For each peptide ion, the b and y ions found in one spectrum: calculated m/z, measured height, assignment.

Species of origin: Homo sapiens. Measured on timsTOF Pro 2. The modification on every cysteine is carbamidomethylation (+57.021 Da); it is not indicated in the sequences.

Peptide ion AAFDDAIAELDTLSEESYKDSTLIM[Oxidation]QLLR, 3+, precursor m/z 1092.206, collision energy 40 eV
1) 288.203;533 y2
2) 290.150;144 b3
3) 395.236;477 y6^2
4) 405.177;777 b4
5) 520.204;144 b5
6) 591.241;810 b6
7) 676.381;255 y5
8) 704.325;999 b7
9) 775.362;111 b8
10) 789.465;322 y6
11) 904.405;422 b9
12) 921.469;255 y15^2
13) 964.985;422 y16^2
14) 1017.489;988 b10
15) 1021.527;655 y17^2
16) 1072.051;400 y18^2
17) 1129.565;655 y19^2
18) 1132.516;666 b11
19) 1186.107;377 y20^2
20) 1205.656;555 y10
21) 1243.577;155 b23^2
22) 1250.628;344 y21^2
23) 1286.147;477 y22^2
24) 1342.689;344 y23^2
25) 1378.207;333 y24^2
26) 1493.234;122 y26^2
27) 1494.208;144 b27^2

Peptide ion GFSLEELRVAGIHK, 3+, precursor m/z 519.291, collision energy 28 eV
1) 284.172;759 y2
2) 447.288;313 y8^2
3) 511.809;301 y9^2
4) 525.314;132 y5
5) 576.330;421 y10^2
6) 624.383;686 y6
7) 632.872;686 y11^2
8) 676.388;999 y12^2
9) 1151.653;120 y10

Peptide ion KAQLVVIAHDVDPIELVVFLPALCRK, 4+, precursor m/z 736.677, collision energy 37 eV
1) 303.214;789 y2
2) 324.187;131 y5^2
3) 372.713;368 y6^2
4) 429.255;329 y7^2
5) 538.317;736 b10^2
6) 540.350;131 b5
7) 552.323;618 y9^2
8) 576.329;329 y4
9) 639.419;670 b6
10) 645.364;999 b12^2
11) 647.366;131 y5
12) 693.891;552 b13^2
13) 744.419;131 y6
14) 750.433;789 b14^2
15) 814.954;526 b15^2
16) 823.540;145 b8
17) 857.503;408 y7
18) 871.496;855 b16^2
19) 921.030;355 b17^2
20) 992.550;644 y17^2
21) 1004.571;302 y8
22) 1044.099;329 b19^2
23) 1103.639;526 y9
24) 1202.708;276 y10
25) 1289.721;276 b12
26) 1628.901;171 b15